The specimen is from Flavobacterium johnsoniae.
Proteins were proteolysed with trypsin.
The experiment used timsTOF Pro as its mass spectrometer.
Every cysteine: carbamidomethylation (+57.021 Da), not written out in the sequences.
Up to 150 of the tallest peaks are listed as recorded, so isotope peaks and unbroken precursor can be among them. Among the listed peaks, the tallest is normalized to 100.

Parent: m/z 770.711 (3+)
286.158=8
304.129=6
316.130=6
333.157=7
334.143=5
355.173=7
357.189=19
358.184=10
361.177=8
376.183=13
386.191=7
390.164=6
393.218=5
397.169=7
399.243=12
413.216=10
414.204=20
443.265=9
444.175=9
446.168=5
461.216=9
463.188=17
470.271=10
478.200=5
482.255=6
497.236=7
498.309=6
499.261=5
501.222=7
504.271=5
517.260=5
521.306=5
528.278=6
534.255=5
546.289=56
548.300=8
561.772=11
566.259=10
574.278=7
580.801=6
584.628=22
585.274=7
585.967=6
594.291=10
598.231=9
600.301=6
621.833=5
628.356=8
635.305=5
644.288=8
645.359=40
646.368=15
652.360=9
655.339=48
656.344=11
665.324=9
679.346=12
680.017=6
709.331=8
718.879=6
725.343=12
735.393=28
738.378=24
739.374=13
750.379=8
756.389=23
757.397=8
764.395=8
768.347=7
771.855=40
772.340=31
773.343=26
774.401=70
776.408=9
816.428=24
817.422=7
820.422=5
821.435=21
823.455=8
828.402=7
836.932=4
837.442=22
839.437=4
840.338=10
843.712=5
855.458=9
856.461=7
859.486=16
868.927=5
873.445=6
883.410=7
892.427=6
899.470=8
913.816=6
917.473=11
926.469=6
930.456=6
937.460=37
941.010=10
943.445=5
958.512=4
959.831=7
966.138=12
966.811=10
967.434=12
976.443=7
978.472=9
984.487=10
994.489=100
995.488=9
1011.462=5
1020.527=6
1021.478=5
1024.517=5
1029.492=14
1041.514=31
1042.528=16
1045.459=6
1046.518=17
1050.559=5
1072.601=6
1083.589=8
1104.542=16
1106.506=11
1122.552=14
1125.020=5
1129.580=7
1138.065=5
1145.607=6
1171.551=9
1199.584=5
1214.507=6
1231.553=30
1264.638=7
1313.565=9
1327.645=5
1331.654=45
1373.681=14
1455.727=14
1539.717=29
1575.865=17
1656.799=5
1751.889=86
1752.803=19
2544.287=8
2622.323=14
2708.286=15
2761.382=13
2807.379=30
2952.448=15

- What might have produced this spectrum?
  IENLGQTVEGFQGYEVGDNIK
Match probability: 99%

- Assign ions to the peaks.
  316.130 [internal EGF-H2O], 333.157 [internal GFQ], 334.143 [internal EGF], 413.216 [internal NLGQ], 528.278 [y5-H2O], 546.289 [y5], 561.772 [y10++], 635.305 [y11++], 645.359 [y6], 646.368 [y6 13C], 655.339 [b6], 656.344 [b6 13C], 738.378 [b7-H2O], 756.389 [b7], 757.397 [b7 13C], 774.401 [y7], 828.402 [y15++], 837.442 [b8-H2O], 855.458 [b8], 856.461 [b8 13C], 883.410 [y16-H2O++], 892.427 [y16++], 937.460 [y8], 984.487 [b9], 994.489 [y9], 995.488 [y9 13C], 1041.514 [b10], 1104.542 [y10-H2O], 1122.552 [y10], 1171.551 [b11-NH3], 1373.681 [b13]

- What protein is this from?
  SusC-like TonB-dependent receptor (Fjoh_1405, A5FK31), residues 764 to 784.

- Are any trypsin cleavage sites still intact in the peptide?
  It has none.